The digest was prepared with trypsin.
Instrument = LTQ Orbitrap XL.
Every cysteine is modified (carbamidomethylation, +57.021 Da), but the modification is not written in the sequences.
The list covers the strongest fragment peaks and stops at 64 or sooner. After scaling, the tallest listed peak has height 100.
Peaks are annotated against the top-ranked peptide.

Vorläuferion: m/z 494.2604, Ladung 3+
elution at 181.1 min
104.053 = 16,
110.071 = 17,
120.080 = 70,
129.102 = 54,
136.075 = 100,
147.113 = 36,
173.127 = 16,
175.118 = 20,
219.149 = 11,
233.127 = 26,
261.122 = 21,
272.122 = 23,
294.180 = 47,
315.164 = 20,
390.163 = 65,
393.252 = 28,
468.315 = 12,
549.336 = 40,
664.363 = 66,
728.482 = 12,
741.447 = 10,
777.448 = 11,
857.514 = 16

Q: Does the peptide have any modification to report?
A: None to report.

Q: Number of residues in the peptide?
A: A total of 13 residues.

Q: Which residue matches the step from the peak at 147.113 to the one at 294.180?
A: Peak-to-peak difference 147.067; matches phenylalanine (F), residue mass 147.068.

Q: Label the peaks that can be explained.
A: 147.113 y1, 294.180 y2, 393.252 y3, 549.336 y5, 664.363 y6, 777.448 y7, 315.164 b3, 129.102 y1-18, 233.127 internal PY-28, 261.122 internal PY, 272.122 internal DGV, 390.163 internal PYE, 120.080 imm. F, 136.075 imm. Y

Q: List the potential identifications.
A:
  NSLPYEIDGVVFK	99%

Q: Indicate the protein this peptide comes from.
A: DNA ligase (ligA, Q88F25), residues 276 to 288.

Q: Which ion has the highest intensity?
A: The peak at m/z 136.075 comes from imm. Y, that is, the immonium ion of tyrosine.